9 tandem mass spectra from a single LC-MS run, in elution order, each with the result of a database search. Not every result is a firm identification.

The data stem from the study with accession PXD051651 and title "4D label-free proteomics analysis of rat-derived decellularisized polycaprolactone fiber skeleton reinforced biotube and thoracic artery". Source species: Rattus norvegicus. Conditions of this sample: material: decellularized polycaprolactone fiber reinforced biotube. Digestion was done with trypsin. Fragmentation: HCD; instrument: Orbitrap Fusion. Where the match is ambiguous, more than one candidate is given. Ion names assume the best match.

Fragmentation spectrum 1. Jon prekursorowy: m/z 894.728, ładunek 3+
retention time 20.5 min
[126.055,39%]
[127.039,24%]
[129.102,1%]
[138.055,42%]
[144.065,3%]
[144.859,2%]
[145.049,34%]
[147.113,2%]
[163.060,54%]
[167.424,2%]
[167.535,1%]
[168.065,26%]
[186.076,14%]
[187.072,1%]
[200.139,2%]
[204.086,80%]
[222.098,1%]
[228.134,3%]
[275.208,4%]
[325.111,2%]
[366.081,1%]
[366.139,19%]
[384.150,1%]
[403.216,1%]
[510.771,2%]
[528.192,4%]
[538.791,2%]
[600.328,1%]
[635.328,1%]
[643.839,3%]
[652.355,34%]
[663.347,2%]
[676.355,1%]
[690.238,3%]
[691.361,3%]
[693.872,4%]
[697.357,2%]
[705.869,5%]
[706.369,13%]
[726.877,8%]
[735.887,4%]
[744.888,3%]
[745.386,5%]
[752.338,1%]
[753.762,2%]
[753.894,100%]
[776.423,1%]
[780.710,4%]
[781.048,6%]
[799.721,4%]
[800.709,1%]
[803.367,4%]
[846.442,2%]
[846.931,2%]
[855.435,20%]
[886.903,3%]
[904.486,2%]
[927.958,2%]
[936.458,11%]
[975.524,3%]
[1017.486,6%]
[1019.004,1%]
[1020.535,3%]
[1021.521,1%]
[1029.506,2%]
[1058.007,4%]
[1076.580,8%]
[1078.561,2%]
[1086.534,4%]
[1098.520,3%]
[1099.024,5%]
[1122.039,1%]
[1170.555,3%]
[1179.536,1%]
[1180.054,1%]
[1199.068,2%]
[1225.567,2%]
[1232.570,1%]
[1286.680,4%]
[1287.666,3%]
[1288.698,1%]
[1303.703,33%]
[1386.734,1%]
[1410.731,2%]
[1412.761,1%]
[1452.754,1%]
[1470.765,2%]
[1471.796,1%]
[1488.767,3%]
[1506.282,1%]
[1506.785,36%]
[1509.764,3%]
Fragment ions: 147.113 = y1 +K; 275.208 = y2 +K; 663.347 = y5 +C(cam)ID; 776.423 = y6 +I; 904.486 = y7 +Q; 975.524 = y8 +A; 1076.580 = y9 +T; 538.791 = y9^2+; 228.134 = b2 +NI; 1029.506 = b9; 129.102 = y1-H2O; 200.139 = a2; 138.055 = HexNAc fragment; 144.065 = HexNAc fragment; 168.065 = HexNAc-2H2O; 186.076 = HexNAc-H2O; 204.086 = HexNAc; 366.139 = HexHexNAc; 528.192 = Hex2HexNAc; 652.355 = Y0^2+; 753.894 = Y1^2+; 855.435 = Y2^2+; 936.458 = Y3^2+; 1017.486 = Y4^2+; 1098.520 = Y5^2+; 1303.703 = Y0; 1506.785 = Y1; 1099.024 = Y5^2+ isotope
Candidate peptides:
1. N(HexNAc2Hex6)ITAQIC(cam)IDKK - 90%
Formula: C107H184N18O58S
Bond coverage: 7 of 10

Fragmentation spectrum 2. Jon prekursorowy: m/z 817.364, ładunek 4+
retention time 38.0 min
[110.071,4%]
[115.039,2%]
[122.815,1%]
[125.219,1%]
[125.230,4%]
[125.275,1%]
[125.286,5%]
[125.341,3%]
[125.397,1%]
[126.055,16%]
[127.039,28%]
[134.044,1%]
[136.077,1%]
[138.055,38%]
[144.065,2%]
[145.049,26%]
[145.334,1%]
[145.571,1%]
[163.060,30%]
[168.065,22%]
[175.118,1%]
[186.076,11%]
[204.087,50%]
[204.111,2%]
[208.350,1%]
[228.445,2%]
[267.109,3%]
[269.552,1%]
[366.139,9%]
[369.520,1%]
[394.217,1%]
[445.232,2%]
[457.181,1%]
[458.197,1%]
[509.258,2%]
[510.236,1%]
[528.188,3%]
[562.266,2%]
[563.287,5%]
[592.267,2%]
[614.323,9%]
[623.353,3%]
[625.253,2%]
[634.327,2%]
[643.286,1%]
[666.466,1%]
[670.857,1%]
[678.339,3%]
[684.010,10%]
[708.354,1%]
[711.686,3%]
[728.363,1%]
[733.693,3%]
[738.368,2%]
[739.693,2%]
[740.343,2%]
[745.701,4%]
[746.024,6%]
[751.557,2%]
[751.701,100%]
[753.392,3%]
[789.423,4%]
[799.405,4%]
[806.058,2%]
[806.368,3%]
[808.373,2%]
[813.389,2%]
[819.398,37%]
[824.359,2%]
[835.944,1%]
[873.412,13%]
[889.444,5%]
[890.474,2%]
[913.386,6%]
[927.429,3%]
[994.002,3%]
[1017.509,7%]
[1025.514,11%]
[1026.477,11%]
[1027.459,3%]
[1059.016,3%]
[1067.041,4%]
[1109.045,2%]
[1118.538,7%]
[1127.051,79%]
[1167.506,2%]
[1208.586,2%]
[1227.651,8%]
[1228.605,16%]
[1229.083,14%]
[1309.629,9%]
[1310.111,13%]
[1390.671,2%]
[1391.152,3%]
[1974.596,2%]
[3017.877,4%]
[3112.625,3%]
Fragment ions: 175.118 = y1 +R; 623.353 = y5; 889.444 = y7 +HE; 445.232 = y7^2+; 1017.509 = y8 +Q; 509.258 = y8^2+; 1227.651 = y10 +PI; 614.323 = y10^2+; 670.857 = y11^2+ +L; 267.109 = b2 +HE; 138.055 = HexNAc fragment; 144.065 = HexNAc fragment; 168.065 = HexNAc-2H2O; 186.076 = HexNAc-H2O; 204.087 = HexNAc; 366.139 = HexHexNAc; 528.188 = Hex2HexNAc; 684.010 = Y0^3+; 751.701 = Y1^3+; 819.398 = Y2^3+; 873.412 = Y3^3+; 927.429 = Y4^3+; 1025.514 = Y0^2+; 1127.051 = Y1^2+; 1228.605 = Y2^2+; 1309.629 = Y3^2+; 110.071 = H immonium
Candidate peptides:
1. HEN(HexNAc2Hex5)NTNLPIQHEFSLTR - 90%
Formula: C134H212N30O64
Bond coverage: 7 of 16
From protein: Thy-1 membrane glycoprotein (Thy1, P01830)
Protein positions: 40-56

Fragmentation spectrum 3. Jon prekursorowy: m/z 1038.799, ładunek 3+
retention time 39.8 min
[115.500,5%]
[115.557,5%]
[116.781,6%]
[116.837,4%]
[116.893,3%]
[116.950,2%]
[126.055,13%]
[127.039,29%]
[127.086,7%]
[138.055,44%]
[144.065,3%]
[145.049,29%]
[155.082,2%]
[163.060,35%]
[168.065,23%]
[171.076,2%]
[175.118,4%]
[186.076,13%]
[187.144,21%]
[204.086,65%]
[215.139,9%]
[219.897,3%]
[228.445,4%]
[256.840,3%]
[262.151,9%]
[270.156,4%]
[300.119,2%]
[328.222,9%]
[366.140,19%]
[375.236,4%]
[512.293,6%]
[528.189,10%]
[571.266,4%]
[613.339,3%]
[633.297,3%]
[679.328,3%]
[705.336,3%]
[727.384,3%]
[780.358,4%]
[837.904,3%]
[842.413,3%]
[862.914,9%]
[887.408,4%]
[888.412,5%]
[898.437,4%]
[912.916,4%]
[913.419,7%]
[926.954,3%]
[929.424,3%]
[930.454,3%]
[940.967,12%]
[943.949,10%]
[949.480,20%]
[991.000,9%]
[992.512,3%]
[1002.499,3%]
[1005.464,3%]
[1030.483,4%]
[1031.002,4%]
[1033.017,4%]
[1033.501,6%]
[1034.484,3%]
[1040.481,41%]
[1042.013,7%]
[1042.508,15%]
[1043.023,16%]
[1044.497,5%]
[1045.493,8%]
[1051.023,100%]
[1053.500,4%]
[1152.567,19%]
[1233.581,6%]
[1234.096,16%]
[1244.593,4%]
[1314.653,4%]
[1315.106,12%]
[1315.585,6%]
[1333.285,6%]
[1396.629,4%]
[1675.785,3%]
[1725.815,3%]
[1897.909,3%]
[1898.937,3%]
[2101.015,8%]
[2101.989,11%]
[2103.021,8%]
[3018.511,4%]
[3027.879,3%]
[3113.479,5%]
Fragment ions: 175.118 = y1 +R; 262.151 = y2 +S; 375.236 = y3 +I; 512.293 = y4 +H; 613.339 = y5 +T; 727.384 = y6 +N; 842.413 = y14^2+; 215.139 = b2 +TI; 328.222 = b3 +L; 187.144 = a2; 138.055 = HexNAc fragment; 144.065 = HexNAc fragment; 168.065 = HexNAc-2H2O; 186.076 = HexNAc-H2O; 204.086 = HexNAc; 366.140 = HexHexNAc; 528.189 = Hex2HexNAc; 949.480 = Y0^2+; 1051.023 = Y1^2+; 1152.567 = Y2^2+; 1233.581 = Y3^2+; 2101.015 = Y1
Candidate peptides:
1. TILVDNNTWNNTHISR with an N-glycan of composition HexNAc2Hex5 (+1216.423 Da) (unlocalised) - 90%

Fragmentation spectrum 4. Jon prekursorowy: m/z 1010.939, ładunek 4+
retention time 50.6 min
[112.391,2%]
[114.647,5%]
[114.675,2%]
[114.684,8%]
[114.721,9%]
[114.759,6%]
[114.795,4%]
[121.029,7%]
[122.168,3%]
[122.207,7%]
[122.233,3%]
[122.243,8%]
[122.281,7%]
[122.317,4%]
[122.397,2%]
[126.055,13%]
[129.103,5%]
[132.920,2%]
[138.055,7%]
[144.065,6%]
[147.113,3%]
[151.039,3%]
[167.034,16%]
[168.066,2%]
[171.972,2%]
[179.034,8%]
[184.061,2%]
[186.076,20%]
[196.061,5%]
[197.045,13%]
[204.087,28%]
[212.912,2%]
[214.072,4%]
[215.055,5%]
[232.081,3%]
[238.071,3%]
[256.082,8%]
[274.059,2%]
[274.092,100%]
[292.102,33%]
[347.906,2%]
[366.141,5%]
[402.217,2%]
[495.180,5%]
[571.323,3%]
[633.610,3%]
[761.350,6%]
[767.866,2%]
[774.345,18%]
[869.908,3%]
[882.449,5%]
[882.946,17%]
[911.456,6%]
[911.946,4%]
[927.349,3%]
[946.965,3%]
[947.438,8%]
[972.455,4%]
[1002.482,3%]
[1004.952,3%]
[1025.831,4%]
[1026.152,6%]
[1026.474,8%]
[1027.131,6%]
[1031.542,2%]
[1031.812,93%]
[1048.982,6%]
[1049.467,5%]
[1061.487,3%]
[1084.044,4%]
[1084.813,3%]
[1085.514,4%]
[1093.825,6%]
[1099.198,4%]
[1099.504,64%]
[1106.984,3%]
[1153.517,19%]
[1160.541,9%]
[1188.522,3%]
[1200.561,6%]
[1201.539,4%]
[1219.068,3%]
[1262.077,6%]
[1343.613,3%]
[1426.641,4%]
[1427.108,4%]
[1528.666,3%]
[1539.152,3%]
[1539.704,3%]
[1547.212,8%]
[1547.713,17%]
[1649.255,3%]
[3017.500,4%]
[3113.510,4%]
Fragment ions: no ion series assigned
Candidate peptides: no peptide assigned

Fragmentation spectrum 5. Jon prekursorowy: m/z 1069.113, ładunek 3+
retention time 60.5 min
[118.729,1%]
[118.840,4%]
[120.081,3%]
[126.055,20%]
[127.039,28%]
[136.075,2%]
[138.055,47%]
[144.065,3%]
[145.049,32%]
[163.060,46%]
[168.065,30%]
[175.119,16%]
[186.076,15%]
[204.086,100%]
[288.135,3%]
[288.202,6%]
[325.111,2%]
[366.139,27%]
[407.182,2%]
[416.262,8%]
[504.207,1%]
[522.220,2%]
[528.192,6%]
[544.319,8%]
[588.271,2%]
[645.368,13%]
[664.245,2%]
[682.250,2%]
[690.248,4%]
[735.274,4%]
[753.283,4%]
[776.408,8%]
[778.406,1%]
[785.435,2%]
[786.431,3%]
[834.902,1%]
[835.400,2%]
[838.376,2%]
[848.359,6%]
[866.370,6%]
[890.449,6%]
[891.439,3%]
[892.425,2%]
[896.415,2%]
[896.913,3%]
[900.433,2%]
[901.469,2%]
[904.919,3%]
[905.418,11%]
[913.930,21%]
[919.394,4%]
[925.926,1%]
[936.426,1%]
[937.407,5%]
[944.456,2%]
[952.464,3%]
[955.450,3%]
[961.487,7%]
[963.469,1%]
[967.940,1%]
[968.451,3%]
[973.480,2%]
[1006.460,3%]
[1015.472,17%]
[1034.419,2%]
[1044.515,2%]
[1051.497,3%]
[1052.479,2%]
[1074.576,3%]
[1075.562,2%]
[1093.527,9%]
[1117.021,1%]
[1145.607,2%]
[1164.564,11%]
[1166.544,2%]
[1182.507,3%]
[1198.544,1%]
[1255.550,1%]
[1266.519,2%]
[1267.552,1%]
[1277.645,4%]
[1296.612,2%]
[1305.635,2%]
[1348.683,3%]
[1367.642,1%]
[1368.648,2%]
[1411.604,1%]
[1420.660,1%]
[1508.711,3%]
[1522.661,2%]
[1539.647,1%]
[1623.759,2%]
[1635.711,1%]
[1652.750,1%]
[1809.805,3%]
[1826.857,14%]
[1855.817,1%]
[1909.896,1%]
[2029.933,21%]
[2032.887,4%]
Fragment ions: 175.119 = y1 +R; 288.202 = y2 +I; 416.262 = y3 +Q; 544.319 = y4 +Q; 645.368 = y5 +T; 776.408 = y6 +M; 890.449 = y7 +N; 961.487 = y8 +A; 1074.576 = y9 +L; 1145.607 = y10 +A; 1305.635 = y11 +C(cam); 1420.660 = y12 +D; 834.902 = y14^2+ +FT; 522.220 = b5; 682.250 = b6 +C(cam); 753.283 = b7 +A; 866.370 = b8 +L; 937.407 = b9 +A; 1411.604 = b13; 1539.647 = b14 +Q; 1652.750 = b15 +I; 944.456 = y8-NH3; 288.135 = b3-H2O; 504.207 = b5-H2O; 664.245 = b6-H2O; 735.274 = b7-H2O; 848.359 = b8-H2O; 919.394 = b9-H2O; 1034.419 = b10-NH3; 1266.519 = b12-NH3; 1635.711 = b15-NH3; 838.376 = a8; 138.055 = HexNAc fragment; 144.065 = HexNAc fragment; 168.065 = HexNAc-2H2O; 186.076 = HexNAc-H2O; 204.086 = HexNAc; 366.139 = HexHexNAc; 528.192 = Hex2HexNAc; 913.930 = Y0^2+; 1015.472 = Y1^2+; 1117.021 = Y2^2+; 1826.857 = Y0; 2029.933 = Y1; 120.081 = F immonium; 835.400 = y14^2+ isotope
Candidate peptides:
1. GTFTDC(cam)ALAN(HexNAc2Hex6)MTQQIR - 90%
Formula: C127H209N25O66S2
Bond coverage: 13 of 15
From protein: Collagen alpha-2(VI) chain (Col6a2, A6JKC0)
Protein positions: 139-154

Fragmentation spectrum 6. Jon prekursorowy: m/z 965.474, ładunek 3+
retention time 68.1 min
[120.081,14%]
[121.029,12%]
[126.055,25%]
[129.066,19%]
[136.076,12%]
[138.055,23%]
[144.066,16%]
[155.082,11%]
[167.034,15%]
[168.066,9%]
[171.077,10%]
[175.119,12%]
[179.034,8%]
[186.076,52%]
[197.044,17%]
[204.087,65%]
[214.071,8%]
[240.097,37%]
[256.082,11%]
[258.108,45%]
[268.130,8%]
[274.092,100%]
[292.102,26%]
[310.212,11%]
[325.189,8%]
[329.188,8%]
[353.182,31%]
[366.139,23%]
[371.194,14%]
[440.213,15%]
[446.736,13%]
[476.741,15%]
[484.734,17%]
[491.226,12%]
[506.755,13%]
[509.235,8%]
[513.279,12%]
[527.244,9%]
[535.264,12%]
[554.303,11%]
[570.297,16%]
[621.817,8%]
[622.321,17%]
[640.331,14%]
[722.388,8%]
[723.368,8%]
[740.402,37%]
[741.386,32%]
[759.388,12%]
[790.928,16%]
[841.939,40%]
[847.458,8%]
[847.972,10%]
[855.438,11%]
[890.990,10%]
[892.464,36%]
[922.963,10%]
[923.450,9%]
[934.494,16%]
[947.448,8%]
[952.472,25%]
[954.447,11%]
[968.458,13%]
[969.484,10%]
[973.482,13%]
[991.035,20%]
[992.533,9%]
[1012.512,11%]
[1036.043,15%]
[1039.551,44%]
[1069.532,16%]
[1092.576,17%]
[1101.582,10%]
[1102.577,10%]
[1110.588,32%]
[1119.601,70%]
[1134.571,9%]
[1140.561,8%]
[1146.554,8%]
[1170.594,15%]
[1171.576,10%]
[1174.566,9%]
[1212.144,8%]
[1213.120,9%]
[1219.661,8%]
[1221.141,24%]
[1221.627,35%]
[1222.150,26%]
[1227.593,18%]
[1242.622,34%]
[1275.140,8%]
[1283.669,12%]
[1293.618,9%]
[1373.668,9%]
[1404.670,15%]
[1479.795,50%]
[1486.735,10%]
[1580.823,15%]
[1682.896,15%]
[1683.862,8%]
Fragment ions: 1039.551 = y11; 1170.594 = y12 +M; 1283.669 = y13 +L; 1479.795 = y15 +PV; 740.402 = y15^2+; 1580.823 = y16 +T; 790.928 = y16^2+; 847.458 = y17^2+ +L; 890.990 = y18^2+ +S; 934.494 = y19^2+ +S; 991.035 = y20^2+ +L; 258.108 = b2 +EQ; 371.194 = b3 +L; 759.388 = b7; 240.097 = b2-H2O; 353.182 = b3-H2O; 440.213 = b4-H2O; 527.244 = b5-H2O; 640.331 = b6-H2O; 741.386 = b7-H2O; 138.055 = HexNAc fragment; 144.066 = HexNAc fragment; 168.066 = HexNAc-2H2O; 186.076 = HexNAc-H2O; 204.087 = HexNAc; 274.092 = NeuAc-H2O; 292.102 = NeuAc; 366.139 = HexHexNAc; 1119.601 = Y0^2+; 1221.141 = Y1^2+; 129.066 = int. AG; 155.082 = int. GP; 310.212 = int. PVL
Candidate peptides:
1. EQLSSLTPVLMPSPSAGPGNKK with O-linked sugar of composition HexNAc1Hex1NeuAc1 (+656.228 Da) (unlocalised) - 90%

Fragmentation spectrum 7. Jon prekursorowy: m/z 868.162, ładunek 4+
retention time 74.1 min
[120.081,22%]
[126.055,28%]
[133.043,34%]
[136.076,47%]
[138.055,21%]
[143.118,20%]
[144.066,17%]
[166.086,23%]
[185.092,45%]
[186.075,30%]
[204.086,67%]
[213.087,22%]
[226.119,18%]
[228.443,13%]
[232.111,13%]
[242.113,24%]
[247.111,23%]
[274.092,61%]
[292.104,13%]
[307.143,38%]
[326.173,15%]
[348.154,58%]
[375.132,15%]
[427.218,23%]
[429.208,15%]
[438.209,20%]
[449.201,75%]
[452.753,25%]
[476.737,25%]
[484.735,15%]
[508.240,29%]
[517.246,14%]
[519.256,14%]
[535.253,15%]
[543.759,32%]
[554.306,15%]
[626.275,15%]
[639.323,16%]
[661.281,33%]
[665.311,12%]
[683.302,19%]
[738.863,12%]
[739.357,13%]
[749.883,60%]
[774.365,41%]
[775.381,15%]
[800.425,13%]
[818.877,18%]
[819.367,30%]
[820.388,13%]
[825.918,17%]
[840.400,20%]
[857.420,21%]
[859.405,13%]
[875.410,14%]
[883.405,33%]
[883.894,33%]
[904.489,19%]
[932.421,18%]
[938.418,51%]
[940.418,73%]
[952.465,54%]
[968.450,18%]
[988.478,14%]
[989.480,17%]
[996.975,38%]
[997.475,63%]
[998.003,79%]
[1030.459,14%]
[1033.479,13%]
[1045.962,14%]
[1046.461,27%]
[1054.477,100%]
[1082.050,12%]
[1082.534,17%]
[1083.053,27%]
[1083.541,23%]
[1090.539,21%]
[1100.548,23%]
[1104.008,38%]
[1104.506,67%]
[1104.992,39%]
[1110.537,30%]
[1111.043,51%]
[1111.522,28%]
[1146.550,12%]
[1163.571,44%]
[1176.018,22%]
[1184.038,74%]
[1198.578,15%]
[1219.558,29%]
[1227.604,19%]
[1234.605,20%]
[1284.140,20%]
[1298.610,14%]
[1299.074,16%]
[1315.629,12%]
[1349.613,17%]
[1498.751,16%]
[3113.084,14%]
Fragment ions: no ion series assigned
Candidate peptides: no confident match

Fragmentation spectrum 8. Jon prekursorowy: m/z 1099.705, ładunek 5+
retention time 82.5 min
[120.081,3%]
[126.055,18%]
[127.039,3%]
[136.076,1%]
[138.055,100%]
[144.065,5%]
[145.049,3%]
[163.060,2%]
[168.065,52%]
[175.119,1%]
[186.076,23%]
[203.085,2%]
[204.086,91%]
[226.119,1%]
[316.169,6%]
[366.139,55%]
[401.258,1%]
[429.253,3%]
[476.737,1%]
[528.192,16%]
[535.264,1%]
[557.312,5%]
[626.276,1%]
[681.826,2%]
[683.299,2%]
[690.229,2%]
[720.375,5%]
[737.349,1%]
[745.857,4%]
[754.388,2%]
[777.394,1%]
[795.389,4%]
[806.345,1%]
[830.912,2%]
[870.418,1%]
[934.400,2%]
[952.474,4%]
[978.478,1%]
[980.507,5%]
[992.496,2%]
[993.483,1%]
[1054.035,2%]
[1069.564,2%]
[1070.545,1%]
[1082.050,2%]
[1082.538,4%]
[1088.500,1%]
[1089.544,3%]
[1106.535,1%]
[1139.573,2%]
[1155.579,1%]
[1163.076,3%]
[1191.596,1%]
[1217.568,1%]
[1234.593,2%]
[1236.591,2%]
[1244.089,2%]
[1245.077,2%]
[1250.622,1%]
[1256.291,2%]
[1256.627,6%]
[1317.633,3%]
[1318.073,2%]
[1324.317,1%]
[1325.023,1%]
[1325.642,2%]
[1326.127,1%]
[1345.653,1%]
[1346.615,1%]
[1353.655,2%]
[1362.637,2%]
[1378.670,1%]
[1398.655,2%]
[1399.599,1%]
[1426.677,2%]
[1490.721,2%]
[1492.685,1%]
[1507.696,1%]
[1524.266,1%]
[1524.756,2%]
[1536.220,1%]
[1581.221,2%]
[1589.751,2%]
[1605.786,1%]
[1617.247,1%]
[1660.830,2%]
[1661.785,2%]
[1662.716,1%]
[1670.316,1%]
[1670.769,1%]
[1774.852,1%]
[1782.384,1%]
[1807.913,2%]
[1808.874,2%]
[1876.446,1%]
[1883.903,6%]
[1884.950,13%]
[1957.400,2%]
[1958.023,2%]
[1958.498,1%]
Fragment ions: 175.119 = y1 +R; 754.388 = y6; 1069.564 = y9 +TTI; 203.085 = b2 +MA; 316.169 = b3 +L; 429.253 = b4 +L; 557.312 = b5 +Q; 720.375 = b6 +Y; 777.394 = b7 +G; 992.496 = b9 +SQ; 1106.535 = b10 +N; 1234.593 = b11 +Q; 1362.637 = b12 +Q; 1490.721 = b13 +Q; 1589.751 = b14 +V; 1660.830 = b15 +A; 1807.913 = b16 +F; 737.349 = y6-NH3; 1958.023 = y17-NH3; 1088.500 = b10-H2O; 1217.568 = b11-NH3; 401.258 = a4; 138.055 = HexNAc fragment; 144.065 = HexNAc fragment; 168.065 = HexNAc-2H2O; 186.076 = HexNAc-H2O; 204.086 = HexNAc; 366.139 = HexHexNAc; 528.192 = Hex2HexNAc; 1256.291 = Y1^3+; 1782.384 = Y0^2+; 1883.903 = Y1^2+; 120.081 = F immonium; 136.076 = Y immonium; 1256.627 = Y1^3+ isotope
Candidate peptides:
1. MALLQYGSQNQQQVAFPLTYNVTTIHEALER carrying about 1931 Da of N-glycan of unsettled composition - 90%

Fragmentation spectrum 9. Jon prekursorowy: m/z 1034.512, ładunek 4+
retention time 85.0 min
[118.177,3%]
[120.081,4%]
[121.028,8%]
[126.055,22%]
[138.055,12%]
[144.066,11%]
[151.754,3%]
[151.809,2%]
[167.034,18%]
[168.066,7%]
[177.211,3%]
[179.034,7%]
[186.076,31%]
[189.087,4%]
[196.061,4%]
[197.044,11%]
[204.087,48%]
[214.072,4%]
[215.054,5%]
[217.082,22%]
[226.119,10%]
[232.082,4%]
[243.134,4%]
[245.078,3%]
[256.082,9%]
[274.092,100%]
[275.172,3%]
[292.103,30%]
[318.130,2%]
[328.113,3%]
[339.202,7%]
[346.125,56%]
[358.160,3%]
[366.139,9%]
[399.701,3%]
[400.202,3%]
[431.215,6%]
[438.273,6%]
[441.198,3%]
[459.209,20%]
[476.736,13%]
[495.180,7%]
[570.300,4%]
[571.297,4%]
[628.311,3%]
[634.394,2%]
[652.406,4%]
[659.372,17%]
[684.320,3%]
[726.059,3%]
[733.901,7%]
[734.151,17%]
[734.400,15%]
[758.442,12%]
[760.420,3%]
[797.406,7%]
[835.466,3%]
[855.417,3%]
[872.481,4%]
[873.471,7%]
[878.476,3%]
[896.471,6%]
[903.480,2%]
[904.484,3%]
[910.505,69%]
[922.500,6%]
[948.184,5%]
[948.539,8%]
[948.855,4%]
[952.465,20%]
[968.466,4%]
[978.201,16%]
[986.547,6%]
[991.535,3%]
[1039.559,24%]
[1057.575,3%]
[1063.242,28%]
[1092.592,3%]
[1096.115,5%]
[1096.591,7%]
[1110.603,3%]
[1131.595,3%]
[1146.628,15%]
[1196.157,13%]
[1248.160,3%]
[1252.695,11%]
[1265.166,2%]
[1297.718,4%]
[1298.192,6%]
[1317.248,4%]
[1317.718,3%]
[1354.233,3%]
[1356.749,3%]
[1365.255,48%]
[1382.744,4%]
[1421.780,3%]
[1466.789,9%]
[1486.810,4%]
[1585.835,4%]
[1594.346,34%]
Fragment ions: 275.172 = y2 +QK; 659.372 = y6; 758.442 = y7 +V; 873.471 = y8 +D; 986.547 = y9 +L; 1382.744 = y13; 760.420 = y14^2+ +H; 922.500 = y17^2+ +PNL; 1039.559 = y19^2+ +PH; 1146.628 = y21^2+ +TL; 1196.157 = y22^2+ +V; 1252.695 = y23^2+ +L; 835.466 = y23^3+; 1365.255 = y25^2+ +PQ; 910.505 = y25^3+; 1421.780 = y26^2+ +L; 217.082 = b2 +TD; 346.125 = b3 +E; 459.209 = b4 +L; 684.320 = b6 +PQ; 797.406 = b7 +L; 896.471 = b8 +V; 1110.603 = b10 +TL; 903.480 = b16^2+; 1265.166 = b23^2+; 1356.749 = y25-NH3^2+; 328.113 = b3-H2O; 441.198 = b4-H2O; 1092.592 = b10-H2O; 189.087 = a2; 318.130 = a3; 431.215 = a4; 138.055 = HexNAc fragment; 144.066 = HexNAc fragment; 168.066 = HexNAc-2H2O; 186.076 = HexNAc-H2O; 204.087 = HexNAc; 274.092 = NeuAc-H2O; 292.103 = NeuAc; 366.139 = HexHexNAc; 1063.242 = Y0^3+; 1594.346 = Y0^2+; 226.119 = int. PQ; 243.134 = int. EL; 245.078 = int. DE; 339.202 = int. LPQ; 358.160 = int. DEL; 438.273 = int. PQLV; 652.406 = int. PQLVTL
Candidate peptides:
1. TDELPQLVTLPHPNLHGPEILDVPSTVQK and O-linked sugar of composition HexNAc1Hex1NeuAc2 (+947.323 Da), position not fixed by the fragments - 90%